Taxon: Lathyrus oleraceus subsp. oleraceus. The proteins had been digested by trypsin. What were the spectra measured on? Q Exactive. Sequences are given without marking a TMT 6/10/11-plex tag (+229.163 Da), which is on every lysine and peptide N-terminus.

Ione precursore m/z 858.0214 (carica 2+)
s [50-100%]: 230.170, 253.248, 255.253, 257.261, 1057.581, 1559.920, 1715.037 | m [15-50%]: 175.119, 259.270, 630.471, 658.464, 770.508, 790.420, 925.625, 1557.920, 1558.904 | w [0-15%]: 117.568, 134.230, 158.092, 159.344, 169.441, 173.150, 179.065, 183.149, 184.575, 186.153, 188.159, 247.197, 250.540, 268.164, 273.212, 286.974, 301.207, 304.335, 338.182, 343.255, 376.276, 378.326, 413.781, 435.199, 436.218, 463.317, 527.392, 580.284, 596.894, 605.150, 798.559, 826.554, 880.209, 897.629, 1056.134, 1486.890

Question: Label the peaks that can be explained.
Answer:
m/z 158.092: y1-NH3
m/z 175.119: y1
m/z 230.170: cleaved tag
m/z 268.164: internal-PAV
m/z 273.212: a1
m/z 301.207: b1
m/z 338.182: y2
m/z 435.199: y3-NH3
m/z 580.284: y5
m/z 596.894: b8(2+)
m/z 630.471: a2
m/z 658.464: b2
m/z 790.420: y7
m/z 798.559: a4
m/z 826.554: b4
m/z 897.629: a5
m/z 925.625: b5
m/z 1057.581: y10
m/z 1715.037: parent

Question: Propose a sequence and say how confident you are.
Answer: AKPAVPLGANYR
Conf.: confident, 99%
Alternatives: none in contention

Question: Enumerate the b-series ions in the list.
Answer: b1, b2, b4, b5 and b8.

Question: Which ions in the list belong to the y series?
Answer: y1, y2, y5, y7 and y10.

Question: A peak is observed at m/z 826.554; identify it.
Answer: For m/z 826.554, the assignment is b4: the first 4 residues (AKPA), charge 1+.

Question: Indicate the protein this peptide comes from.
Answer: Glucose-1-phosphate adenylyltransferase (KIW84_053106, A0A9D5AFT4, Pisum sativum), residues 107 to 118 (other genes whose proteins hold it: 2).